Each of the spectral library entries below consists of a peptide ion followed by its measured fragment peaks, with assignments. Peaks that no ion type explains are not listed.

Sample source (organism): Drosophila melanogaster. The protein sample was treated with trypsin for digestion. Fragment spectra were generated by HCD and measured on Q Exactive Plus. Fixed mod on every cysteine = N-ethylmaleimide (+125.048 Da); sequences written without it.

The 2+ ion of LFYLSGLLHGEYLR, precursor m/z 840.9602
120.08:674(imm F) 136.08:996(imm Y) 175.12:999(y1+) 233.17:536(a2+) 261.16:545(b2+) 424.22:333(b3+)
629.35:148(y11++) 637.33:260(y5+) 710.88:278(y12++) 774.39:408(y6+) 887.47:239(y7+) 1057.58:200(y9+)
1144.61:444(y10+) 1257.70:188(y11+) 1420.76:131(y12+)
Chance of being right: 99%

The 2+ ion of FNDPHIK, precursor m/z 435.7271
70.07:111(imm P) 84.08:84(imm K-NH3) 86.10:200(imm L/I) 110.07:66(imm H) 120.08:999(imm F) 129.10:111(y1-H2O+)
130.09:53(y1-NH3+) 147.11:119(y1+) 213.09:17(int DP) 234.12:36(a2+) 235.12:81(int PH) 245.09:50(b2-NH3+)
247.66:13(y4++) 251.15:25(int HI) 260.20:47(y2+) 262.12:91(b2+) 348.20:39(int PHI) 350.15:13(int DPH)
353.68:12(y6-NH3++) 360.12:17(b3-NH3+) 377.15:40(b3+) 397.26:54(y3+) 427.21:38(precursor-NH3++) 494.31:305(y4+)
591.33:13(y5-H2O+) 609.34:74(y5+) 611.26:18(b5+) 706.35:32(y6-NH3+) 723.38:99(y6+)
Chance of being right: 99%

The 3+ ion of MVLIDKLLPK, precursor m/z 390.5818
84.08:337(imm K-NH3) 86.10:999(imm L/I) 104.05:819(imm M) 129.10:397(y1-H2O+) 130.09:89(y1-NH3+) 147.11:198(y1+)
185.17:253(int VL-CO) 199.18:351(int LI-CO) 203.12:779(a2+) 213.16:151(int VL) 226.16:131(y2-H2O+) 227.18:88(int LI)
231.12:166(b2+) 244.13:41(int DK) 244.17:475(y2+) 299.72:62(y5++) 357.21:45(int IDK) 357.25:79(y3+)
413.77:181(y7++) 470.32:289(y8++) 519.85:138(y9++) 598.43:66(y5+) 713.46:324(y6+) 826.54:209(y7+)
Chance of being right: 99%

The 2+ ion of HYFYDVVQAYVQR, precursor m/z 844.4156
120.08:490(imm F) 136.08:533(imm Y) 175.12:485(y1+) 273.13:573(a2+) 301.13:846(b2+) 430.19:240(b3-H2O+)
448.20:98(b3+) 726.29:105(b5+) 764.40:157(y6+) 835.42:448(precursor-H2O++) 863.47:144(y7+) 962.54:100(y8+)
1077.57:159(y9+) 1240.63:354(y10+) 1387.70:999(y11+) 1550.76:260(y12+)
Chance of being right: 99%

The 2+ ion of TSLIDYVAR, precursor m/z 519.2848
72.08:61(imm V) 74.06:107(a1+) 86.10:999(imm L/I) 136.08:49(imm Y) 161.09:323(a2+) 171.08:68(b2-H2O+)
173.13:72(int SL-CO) 175.12:110(y1+) 189.09:263(b2+) 199.18:203(int LI-CO) 201.12:57(int SL) 227.18:57(int LI)
229.12:23(int ID) 229.13:35(y2-NH3+) 246.16:63(y2+) 279.10:18(int DY) 284.16:433(b3-H2O+) 302.17:184(b3+)
345.22:51(y3+) 368.70:23(y6++) 415.25:18(b4+) 508.29:309(y4+) 623.32:814(y5+) 736.40:592(y6+)
849.48:330(y7+) 936.52:72(y8+)
Chance of being right: 99%